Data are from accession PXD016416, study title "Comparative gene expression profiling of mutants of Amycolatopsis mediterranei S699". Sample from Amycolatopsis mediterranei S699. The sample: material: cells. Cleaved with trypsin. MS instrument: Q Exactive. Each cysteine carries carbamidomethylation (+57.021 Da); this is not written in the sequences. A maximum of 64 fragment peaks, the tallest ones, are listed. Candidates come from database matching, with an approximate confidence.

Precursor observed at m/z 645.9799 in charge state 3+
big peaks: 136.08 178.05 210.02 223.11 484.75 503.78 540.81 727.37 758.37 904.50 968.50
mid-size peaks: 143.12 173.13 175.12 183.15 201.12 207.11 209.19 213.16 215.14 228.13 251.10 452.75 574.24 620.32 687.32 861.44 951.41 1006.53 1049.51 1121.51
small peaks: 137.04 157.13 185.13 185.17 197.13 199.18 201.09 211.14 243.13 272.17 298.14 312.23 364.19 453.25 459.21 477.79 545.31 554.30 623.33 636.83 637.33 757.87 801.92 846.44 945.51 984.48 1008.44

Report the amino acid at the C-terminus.
Arginine, i.e. R.

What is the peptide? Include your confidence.
YSGNTSSASIPLALDHM[Oxidation]R
Match probability: 99%
Other candidates: none found

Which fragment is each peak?
y1 (175.12), y3 (459.21), y4 (574.24), y5 (687.32), y6 (758.37), y8 (968.50), y8++ (484.75), y11++ (620.32), y14++ (757.87), b2 (251.10), y5-CH4SO (623.33), y8-CH4SO (904.50), y8-CH4SO++ (452.75), b10-NH3 (951.41), a2 (223.11), Imm-Y (136.08)

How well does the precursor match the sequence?
Theoretical m/z = 645.9792, thus error = +1.2 ppm.

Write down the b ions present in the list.
b2.